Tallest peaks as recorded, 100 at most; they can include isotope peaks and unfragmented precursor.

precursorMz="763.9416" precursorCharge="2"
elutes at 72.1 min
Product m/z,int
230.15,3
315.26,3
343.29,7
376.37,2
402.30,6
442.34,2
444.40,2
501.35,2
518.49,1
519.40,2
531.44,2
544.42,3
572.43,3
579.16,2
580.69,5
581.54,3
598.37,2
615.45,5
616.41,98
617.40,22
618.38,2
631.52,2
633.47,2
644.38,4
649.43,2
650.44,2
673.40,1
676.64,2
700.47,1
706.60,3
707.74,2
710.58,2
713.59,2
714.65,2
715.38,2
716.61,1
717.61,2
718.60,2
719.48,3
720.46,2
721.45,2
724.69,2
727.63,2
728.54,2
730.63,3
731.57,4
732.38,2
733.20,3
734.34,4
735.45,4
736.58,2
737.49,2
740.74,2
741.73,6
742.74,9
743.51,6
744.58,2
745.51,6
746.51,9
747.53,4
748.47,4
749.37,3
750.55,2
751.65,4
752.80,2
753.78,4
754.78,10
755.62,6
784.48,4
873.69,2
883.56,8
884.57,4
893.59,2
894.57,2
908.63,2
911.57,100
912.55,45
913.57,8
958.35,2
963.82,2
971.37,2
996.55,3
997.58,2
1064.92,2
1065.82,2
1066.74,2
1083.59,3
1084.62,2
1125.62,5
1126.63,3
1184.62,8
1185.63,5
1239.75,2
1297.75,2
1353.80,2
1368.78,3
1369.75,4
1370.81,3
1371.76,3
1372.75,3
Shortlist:
1. (+229.16)-LTGDPAVIENIR (confident)
Chemical formula: C64[13C]4H116N17[15N]O21
Mass error: +1.3 ppm
Share of listed intensity explained: 62%
Bond coverage: 8 of 11
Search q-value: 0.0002
Protein match: ABC transport system substrate-binding protein (Synpcc7942_0351, Q31RD6)
Assigned peaks: 315.26: a1 | 343.29: b1 | 402.30: y3 | 444.40: b2 | 616.41: b4 | 617.40: b4 M+1 | 644.38: y5 | 754.78: p-H2O++ | 784.48: b6 | 883.56: b7 | 884.57: b7 M+1 | 894.57: y8-NH3 | 911.57: y8 | 912.55: y8 M+1 | 996.55: b8 | 997.58: b8 M+1 | 1083.59: y10 | 1084.62: y10 M+1 | 1125.62: b9 | 1126.63: b9 M+1 | 1184.62: y11 | 1185.63: y11 M+1 | 1239.75: b10

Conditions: Sample from Synechococcus elongatus PCC 7942 = FACHB-805. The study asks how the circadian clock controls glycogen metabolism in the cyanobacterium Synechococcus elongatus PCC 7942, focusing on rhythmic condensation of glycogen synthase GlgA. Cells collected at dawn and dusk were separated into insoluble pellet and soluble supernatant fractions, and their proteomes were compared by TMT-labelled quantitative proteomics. Pellet and supernatant proteins chloroform-methanol extracted, trypsin digested, TMT labelled and fractionated; nano C18 Reprosil column, 180 min ACN gradient, Orbitrap Fusion Lumos DDA top20 HCD. The sample: strain: PCC 7942; time: dawn; extract: soluble supernatant fraction. Cleaved with trypsin. Instrument: Orbitrap Fusion Lumos (fragmentation by CID). MS2 resolution: low (0.5 m/z tolerance).